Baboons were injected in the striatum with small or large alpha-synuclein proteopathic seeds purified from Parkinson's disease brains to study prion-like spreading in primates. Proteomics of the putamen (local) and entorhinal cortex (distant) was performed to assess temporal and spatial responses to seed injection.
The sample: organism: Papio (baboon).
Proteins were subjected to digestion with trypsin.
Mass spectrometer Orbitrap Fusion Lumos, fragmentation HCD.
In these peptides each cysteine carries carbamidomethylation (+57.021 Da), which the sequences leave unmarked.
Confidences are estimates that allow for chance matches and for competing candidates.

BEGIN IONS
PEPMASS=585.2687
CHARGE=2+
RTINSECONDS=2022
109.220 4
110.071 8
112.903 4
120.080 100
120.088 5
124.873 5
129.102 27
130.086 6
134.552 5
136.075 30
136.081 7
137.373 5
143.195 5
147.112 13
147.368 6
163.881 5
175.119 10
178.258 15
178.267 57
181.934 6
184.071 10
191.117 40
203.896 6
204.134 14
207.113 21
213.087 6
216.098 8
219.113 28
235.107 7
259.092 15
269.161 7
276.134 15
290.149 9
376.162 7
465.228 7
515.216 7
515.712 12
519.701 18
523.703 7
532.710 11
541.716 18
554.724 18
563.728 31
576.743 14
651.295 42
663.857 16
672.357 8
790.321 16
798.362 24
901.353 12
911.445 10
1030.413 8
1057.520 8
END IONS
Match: EELFGESSSGK (0.99)
Explained intensity: 32%; From protein: Syntaxin-binding protein 5 (STXBP5, A0A096N5B6); Residues: 1091-1101; Precursor neutral mass: 1168.523 Da; Order not shown by the fragments: G5-E6
Fragment annotation: {"y1+": 147.112, "y2+": 204.134, "y5+": 465.228, "y7+": 651.295, "y8+": 798.362, "y9+": 911.445, "b2+": 259.092, "y1-H2O+": 129.102, "y1-NH3+": 130.086, "imm(F)": 120.080}